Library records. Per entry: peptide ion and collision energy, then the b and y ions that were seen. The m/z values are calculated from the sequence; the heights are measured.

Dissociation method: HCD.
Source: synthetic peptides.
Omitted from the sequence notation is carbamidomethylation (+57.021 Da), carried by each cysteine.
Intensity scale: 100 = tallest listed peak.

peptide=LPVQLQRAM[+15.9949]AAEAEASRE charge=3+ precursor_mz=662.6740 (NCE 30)
148.0604 6.7% y1
211.1441 33.9% b2
304.1616 1.2% y2
310.2125 10.0% b3
331.6588 0.9% y6++
391.1936 4.1% y3
418.2610 2.4% b7++
431.6987 0.8% y8++
438.2711 16.1% b4
453.7796 1.8% b8++
462.2307 14.6% y4
527.2973 7.8% b9++
551.3552 2.9% b5
562.8159 5.4% b10++
591.2733 11.7% y5
598.3344 9.4% b11++
654.3041 17.4% y12++
662.3104 26.4% y6
662.8557 18.3% b12++
679.4138 1.2% b6
698.3743 1.9% b13++
718.3334 34.6% y13++
762.8956 1.5% b14++
774.8754 62.6% y14++
791.3530 19.9% y7
798.4141 4.2% b15++
838.9047 100.0% y15++
862.3901 8.4% y8
888.4389 75.1% y16++
919.9807 1.4% b17++
933.4272 6.8% y9
936.9653 27.3% y17++
1080.4626 1.3% y10
1151.4998 1.8% y11

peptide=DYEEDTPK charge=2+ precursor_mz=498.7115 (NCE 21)
147.1128 7.5% y1
244.1656 13.8% y2
279.0975 37.7% b2
345.2133 3.3% y3
408.1401 9.6% b3
441.1980 8.6% y7++
460.2402 9.8% y4
537.1827 4.5% b4
589.2828 38.2% y5
718.3254 100.0% y6

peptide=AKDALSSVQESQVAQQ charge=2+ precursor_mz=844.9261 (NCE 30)
147.0764 100.0% y1
200.1394 12.1% b2
275.1350 66.7% y2
315.1663 24.6% b3
346.1721 46.9% y3
386.2034 17.2% b4
445.2405 16.6% y4
450.7429 1.9% b9++
499.2875 32.3% b5
515.2642 10.2% b10++
558.7802 3.0% b11++
573.2991 9.2% y5
586.3195 18.2% b6
622.8095 12.6% b12++
660.3311 9.0% y6
672.3437 12.4% b13++
673.3515 11.2% b7
707.8622 4.0% b14++
771.8915 2.2% b15++
772.4199 31.7% b8
789.3737 2.6% y7
900.4785 24.2% b9
917.4323 9.4% y8
1029.5211 23.0% b10
1116.5531 12.5% b11
1190.5648 1.8% y11
1244.6117 29.5% b12
1343.6802 37.2% b13
1414.7173 33.0% b14
1542.7759 6.4% b15

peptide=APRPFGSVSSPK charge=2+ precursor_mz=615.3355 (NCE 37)
147.1128 23.9% y1
169.0972 2.6% b2
244.1656 100.0% y2
325.1983 12.9% b3
331.1976 15.0% y3
357.1901 3.7% b7++
418.2296 5.9% y4
450.2403 4.0% b9++
531.2905 3.0% y10++
569.3195 1.9% b5
579.8170 3.5% y11++
604.3301 1.5% y6
626.3409 5.0% b6
661.3515 3.2% y7
713.3729 18.0% b7
812.4413 13.2% b8
899.4734 16.5% b9
905.4727 12.9% y9
986.5054 38.4% b10

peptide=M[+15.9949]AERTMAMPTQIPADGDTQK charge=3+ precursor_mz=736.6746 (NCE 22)
404.1780 1.3% b7++
416.1958 28.4% y8++
469.6983 3.2% b8++
472.7378 3.3% y9++
518.2247 1.3% b9++
548.2675 1.9% y5
568.7485 3.2% b10++
632.7778 15.7% b11++
635.8173 9.9% y12++
663.2944 2.1% y6
689.3198 29.7% b12++
701.3376 1.3% y13++
734.3315 2.1% y7
736.8561 100.0% y14++
807.3488 3.1% b7
831.3843 72.7% y8
938.3893 21.7% b8
944.4683 5.1% y9
1072.5270 3.1% y10
1136.4897 2.0% b10
1173.5746 1.4% y11
1264.5482 4.3% b11
1270.6273 3.7% y12
1377.6323 8.5% b12

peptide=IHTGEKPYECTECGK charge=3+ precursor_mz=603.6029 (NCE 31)
147.1128 4.7% y1
204.1343 6.9% y2
251.1503 67.2% b2
352.1979 8.4% b3
364.1649 10.0% y3
493.2075 3.7% y4
528.2615 2.0% b9++
538.2620 2.4% b5
572.2259 12.4% y9++
594.2552 7.7% y5
636.2734 11.4% y10++
666.3569 1.9% b6
700.7947 2.7% y11++
723.3219 4.2% b12++
729.3054 20.6% y12++
779.8292 100.0% y13++
848.3587 6.3% y14++
883.3284 9.6% y7
1046.3917 5.1% y8
1143.4446 36.3% y9

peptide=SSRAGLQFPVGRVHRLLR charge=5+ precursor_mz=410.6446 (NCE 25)
166.0899 0.3% b3++
175.0713 0.6% b2
175.1190 1.6% y1
201.6084 0.1% b4++
230.1192 0.9% b5++
279.1977 0.2% y4++
286.6612 2.9% b6++
288.2030 0.2% y2
331.1725 1.3% b3
336.2176 0.8% y8+++
347.7272 0.2% y5++
350.6905 4.8% b7++
369.2404 3.0% y9+++
401.5913 100.0% y10+++
402.2096 1.4% b4
424.2247 1.5% b8++
450.6141 77.7% y11+++
459.2310 15.3% b5
493.3003 43.0% y12+++
503.8227 0.6% y8++
530.9949 1.7% y13+++
550.0021 0.7% y14+++
553.3569 0.9% y9++
572.3151 11.4% b6
573.6812 0.4% y15+++
601.8833 4.1% y10++
675.4175 0.4% y11++
700.3737 8.4% b7
847.4421 0.6% b8

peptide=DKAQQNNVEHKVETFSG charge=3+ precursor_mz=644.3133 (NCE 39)
163.0713 100.0% y2
244.1292 38.2% b2
315.1663 32.7% b3
400.1883 5.4% b7++
443.2249 13.3% b4
540.2300 4.9% y5
571.2834 9.7% b5
646.8207 12.7% b11++
685.3264 25.9% b6
799.3693 8.6% b7
1027.4803 7.3% b9
1033.4949 6.0% y9
1164.5392 14.2% b10

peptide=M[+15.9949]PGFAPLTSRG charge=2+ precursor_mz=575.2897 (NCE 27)
232.1404 0.4% y2
245.0954 29.9% b2
302.1169 8.1% b3
315.6821 17.8% y6++
319.1725 2.8% y3
351.2007 3.1% y7++
420.2201 5.3% y4
449.1853 16.3% b4
501.7720 23.5% y10++
520.2224 22.5% b5
533.3042 3.2% y5
537.7737 1.8% b10++
630.3569 100.0% y6
701.3940 44.0% y7
730.3593 1.0% b7
831.4069 0.6% b8
848.4625 17.8% y8
905.4839 33.6% y9
1002.5367 13.5% y10

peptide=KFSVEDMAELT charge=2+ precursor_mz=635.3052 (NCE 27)
120.0655 17.3% y1
233.1496 19.7% y2
454.7128 3.6% b8++
591.3137 3.4% b5
706.3406 4.9% b6
837.3811 14.9% b7
908.4182 20.4% b8
1037.4608 100.0% b9
1150.5449 17.2% b10

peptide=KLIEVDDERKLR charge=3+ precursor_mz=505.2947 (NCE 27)
175.1190 2.5% y1
242.1863 4.3% b2
286.7032 2.1% y4++
351.2245 62.3% y5++
355.2704 2.9% b3
408.7379 11.5% y6++
416.2980 1.0% y3
466.2514 2.0% y7++
484.3130 1.0% b4
515.7856 8.9% y8++
572.3991 0.9% y4
580.3069 24.3% y9++
583.3813 1.1% b5
636.8489 100.0% y10++
670.3826 1.0% b11++
693.3910 88.0% y11++
701.4417 1.0% y5
813.4352 15.8% b7
942.4778 0.4% b8
1098.5790 0.6% b9

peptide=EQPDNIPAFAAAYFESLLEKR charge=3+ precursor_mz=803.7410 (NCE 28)
175.1190 5.1% y1
258.1085 54.4% b2
303.2139 8.5% y2
329.7159 0.2% y5++
355.1612 0.3% b3
373.2320 1.0% y6++
432.2565 3.7% y3
437.7533 0.5% y7++
470.1881 0.3% b4
511.2875 1.5% y8++
545.3406 3.2% y4
584.2311 0.7% b5
592.8192 1.6% y9++
628.3377 1.0% y10++
658.4246 1.0% y5
663.8563 1.3% y11++
697.3151 3.2% b6
699.3748 2.3% y12++
745.4567 3.8% y6
772.9090 3.7% y13++
808.4276 2.7% y14++
856.9540 100.0% y15++
865.4050 0.3% b8
874.4993 3.6% y7
913.4960 7.0% y16++
970.5175 6.3% y17++
1021.5677 5.6% y8
1028.0309 4.8% y18++
1076.5573 56.3% y19++
1184.6310 4.8% y9
1255.6681 3.9% y10
1326.7052 3.6% y11
1397.7423 2.7% y12
1544.8108 1.1% y13
1615.8479 0.6% y14
1712.9006 6.4% y15